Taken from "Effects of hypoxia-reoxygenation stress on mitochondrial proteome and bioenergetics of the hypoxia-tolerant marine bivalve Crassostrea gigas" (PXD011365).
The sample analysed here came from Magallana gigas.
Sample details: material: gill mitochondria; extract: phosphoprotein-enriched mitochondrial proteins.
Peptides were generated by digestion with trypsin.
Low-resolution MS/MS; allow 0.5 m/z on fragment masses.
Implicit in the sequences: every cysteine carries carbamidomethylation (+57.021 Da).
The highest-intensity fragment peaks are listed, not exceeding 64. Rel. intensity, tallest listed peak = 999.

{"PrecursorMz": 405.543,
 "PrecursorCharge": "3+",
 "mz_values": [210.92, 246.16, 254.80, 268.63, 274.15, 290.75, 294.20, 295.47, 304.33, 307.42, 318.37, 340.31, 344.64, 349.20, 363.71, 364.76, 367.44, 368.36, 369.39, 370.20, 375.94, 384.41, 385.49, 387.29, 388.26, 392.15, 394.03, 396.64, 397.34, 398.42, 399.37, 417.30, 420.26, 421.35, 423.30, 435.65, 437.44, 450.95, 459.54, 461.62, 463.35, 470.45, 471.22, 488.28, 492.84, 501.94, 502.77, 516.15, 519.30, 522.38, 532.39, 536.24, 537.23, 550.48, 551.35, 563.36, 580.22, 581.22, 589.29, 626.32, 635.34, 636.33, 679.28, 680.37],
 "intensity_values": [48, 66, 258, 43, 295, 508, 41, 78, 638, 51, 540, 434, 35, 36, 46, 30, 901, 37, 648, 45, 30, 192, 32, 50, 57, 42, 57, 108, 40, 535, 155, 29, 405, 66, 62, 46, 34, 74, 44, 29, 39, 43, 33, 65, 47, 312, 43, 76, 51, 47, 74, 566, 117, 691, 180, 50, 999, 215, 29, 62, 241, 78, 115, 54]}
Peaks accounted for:
- y4++, 290.75
- b5++, 318.37
- y5++, 340.31
- y6++, 396.64
- b6++, 398.42
- y3, 420.26
- y3 13C, 421.35
- b4, 536.24
- b4 13C, 537.23
- y4, 580.22
- y4 13C, 581.22
- b5, 635.34
- b5 13C, 636.33
- y5, 679.28
- y5 13C, 680.37
Likeliest peptide: WHVIVCSWK
ID confidence: probable, 95%
Alternative assignments: nothing close
Modified residues: only the fixed ones; Calculated monoisotopic mass: 1213.6066 Da; Bond coverage: 4 of 8; Source protein: Sushi, von Willebrand factor type A, EGF and pentraxin domain-containing protein 1 (A0A8W8JQB4); Taxon: Magallana gigas